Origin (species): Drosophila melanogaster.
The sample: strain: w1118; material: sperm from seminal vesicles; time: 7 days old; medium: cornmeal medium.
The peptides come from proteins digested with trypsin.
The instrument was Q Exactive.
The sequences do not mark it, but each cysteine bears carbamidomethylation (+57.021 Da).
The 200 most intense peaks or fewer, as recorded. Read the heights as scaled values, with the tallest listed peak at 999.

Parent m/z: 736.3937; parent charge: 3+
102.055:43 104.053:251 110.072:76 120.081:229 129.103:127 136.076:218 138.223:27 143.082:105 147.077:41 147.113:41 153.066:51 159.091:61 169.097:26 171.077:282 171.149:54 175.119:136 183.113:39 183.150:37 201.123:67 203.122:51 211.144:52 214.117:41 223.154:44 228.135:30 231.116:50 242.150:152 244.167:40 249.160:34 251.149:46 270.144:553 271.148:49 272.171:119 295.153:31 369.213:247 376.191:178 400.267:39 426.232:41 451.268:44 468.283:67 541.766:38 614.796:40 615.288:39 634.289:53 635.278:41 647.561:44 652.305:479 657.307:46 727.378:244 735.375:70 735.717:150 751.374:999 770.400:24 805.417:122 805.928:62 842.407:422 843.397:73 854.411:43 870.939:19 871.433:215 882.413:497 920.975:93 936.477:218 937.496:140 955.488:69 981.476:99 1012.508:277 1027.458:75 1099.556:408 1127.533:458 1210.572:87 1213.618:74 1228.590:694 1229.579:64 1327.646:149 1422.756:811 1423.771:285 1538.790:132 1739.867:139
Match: (+42.01)-AGVVVMADPLLYGQSTYKPR
Reliability: fairly high
Could also be: nothing close
PTMs: acetylation on the N-terminus; Molecular formula: C100H159N25O29S; Theoretical neutral mass: 2206.1456 Da; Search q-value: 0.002; Taxon: Drosophila melanogaster; Stretches of unproven order: A1-G2, M6-D8, P9-L11, G13-Y17
Annotation: 1422.76 y12; 270.14 b3; 1099.56 y9; 1423.77 y12 isotope; 171.08 b2; 104.05 imm(M); 369.21 b4; 136.08 imm(Y); 936.48 y8; 242.15 a3; 1739.87 y15; 175.12 y1; 272.17 y2; 143.08 a2; 468.28 b5; 153.07 b2-18; 271.15 b3 isotope; 400.27 y3; 541.77 y9-17^2